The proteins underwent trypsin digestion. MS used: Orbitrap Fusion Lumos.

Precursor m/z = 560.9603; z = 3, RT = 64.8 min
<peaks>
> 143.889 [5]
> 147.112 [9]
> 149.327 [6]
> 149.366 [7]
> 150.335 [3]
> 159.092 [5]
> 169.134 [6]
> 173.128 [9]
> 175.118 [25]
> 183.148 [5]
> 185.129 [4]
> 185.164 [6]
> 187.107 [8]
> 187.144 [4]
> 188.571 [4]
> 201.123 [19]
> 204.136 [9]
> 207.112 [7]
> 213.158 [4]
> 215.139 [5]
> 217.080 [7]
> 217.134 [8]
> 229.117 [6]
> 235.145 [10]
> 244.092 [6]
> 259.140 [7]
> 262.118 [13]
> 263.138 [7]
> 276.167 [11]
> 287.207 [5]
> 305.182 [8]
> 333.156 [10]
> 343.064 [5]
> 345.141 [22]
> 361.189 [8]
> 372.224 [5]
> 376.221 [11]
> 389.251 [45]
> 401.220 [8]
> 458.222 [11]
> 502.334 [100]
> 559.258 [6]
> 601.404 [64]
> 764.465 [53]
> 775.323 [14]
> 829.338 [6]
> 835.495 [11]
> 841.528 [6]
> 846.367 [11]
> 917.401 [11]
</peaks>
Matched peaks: none
Peptide call: none found